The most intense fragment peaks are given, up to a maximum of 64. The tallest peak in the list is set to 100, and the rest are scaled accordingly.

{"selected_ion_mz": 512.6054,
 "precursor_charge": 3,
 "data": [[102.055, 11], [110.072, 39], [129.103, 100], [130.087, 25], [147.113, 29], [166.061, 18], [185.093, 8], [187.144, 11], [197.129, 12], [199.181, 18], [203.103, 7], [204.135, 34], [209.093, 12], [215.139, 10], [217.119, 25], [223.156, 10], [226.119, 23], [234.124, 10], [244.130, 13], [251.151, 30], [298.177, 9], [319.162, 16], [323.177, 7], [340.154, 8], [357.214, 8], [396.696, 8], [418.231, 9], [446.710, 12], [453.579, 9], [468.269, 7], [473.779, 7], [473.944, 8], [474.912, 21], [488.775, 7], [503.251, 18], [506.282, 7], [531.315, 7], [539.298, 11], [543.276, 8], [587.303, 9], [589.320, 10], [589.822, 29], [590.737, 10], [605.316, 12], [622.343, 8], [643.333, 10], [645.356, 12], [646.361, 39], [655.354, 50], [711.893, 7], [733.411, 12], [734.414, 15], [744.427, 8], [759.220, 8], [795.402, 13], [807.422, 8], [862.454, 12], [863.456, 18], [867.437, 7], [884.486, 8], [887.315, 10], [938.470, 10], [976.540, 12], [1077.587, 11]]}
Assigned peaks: 147.113 y_1; 204.135 y_2; 319.162 y_3; 418.231 y_4; 531.315 y_5; 744.427 y_7; 543.276 y_10++; 643.333 y_12++; 474.912 y_13+++; 251.151 b_2; 323.177 b_6++; 396.696 b_7++; 503.251 b_9++; 129.103 y_1-H2O; 130.087 y_1-NH3; 884.486 y_9-CH4SO; 223.156 a_2; 110.072 imm H
ID: IHLSHGM[Oxidation]VNLVDGK (prob. 0.99)
Mods: oxidation on M7
Intensity explained: 39%
Bond coverage: 10 of 13
Order not shown by the fragments: L3-S4, H5-G6, V8-N9

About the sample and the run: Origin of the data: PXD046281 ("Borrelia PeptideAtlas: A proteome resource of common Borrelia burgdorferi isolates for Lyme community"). The biological material was derived from Borreliella burgdorferi. Sample conditions: run type: fraction series; strain: B31-5A4; extract: total proteome, high pH reversed-phase fractionation; fraction: fraction 8.